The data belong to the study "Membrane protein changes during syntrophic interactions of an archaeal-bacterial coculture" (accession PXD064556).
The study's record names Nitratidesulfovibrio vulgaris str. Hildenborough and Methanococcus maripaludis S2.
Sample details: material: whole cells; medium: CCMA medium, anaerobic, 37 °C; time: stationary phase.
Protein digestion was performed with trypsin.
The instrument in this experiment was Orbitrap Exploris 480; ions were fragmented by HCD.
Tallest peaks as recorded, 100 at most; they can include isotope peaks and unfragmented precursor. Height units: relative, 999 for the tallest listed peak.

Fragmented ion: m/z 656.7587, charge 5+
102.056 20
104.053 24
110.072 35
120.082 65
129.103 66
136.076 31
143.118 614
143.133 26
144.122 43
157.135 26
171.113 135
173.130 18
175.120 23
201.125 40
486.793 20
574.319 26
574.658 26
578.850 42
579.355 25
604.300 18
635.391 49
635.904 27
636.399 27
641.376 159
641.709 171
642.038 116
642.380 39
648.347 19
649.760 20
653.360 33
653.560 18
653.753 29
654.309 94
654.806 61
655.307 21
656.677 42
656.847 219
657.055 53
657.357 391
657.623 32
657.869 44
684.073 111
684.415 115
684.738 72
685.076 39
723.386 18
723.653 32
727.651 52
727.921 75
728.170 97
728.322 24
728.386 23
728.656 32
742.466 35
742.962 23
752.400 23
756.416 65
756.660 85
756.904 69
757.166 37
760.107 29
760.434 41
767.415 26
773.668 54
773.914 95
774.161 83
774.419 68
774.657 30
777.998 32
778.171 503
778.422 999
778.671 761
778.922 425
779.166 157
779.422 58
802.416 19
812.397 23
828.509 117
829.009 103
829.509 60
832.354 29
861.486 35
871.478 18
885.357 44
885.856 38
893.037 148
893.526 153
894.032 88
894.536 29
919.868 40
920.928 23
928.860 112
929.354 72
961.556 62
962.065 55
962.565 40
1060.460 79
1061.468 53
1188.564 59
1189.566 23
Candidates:
* GISDGSVRDDIDKHETATIIAILLMGLNRR (probable)
PTMs: none
Elemental formula: C139H239N43O46S
Calculated monoisotopic mass: 3278.7405 Da
Mass error: +5.1 ppm
Intensity explained: 27%
Organism: Nitratidesulfovibrio vulgaris
What each peak is: y1 (175.120), y8(2+) (486.793), y10(2+) (578.850), y11(2+) (635.391), y13(2+) (742.466), y14(2+) (777.998), y15(2+) (828.509), y16(2+) (893.037), y17(2+) (961.556), y17(3+) (641.376), y18(3+) (684.073), y20(3+) (760.107), b2 (171.113), a2 (143.118), prec-NH3(5+) (653.360), imm E (102.056), imm M (104.053), imm H (110.072), a2 13C (144.122), y10(2+) 13C (579.355), y17(3+) 13C (641.709), y17(3+) 13C2 (642.038), prec-NH3(5+) 13C (653.560), y13(2+) 13C (742.962), y20(3+) 13C (760.434), y15(2+) 13C (829.009), y15(2+) 13C2 (829.509), y17(2+) 13C (962.065), y17(2+) 13C2 (962.565)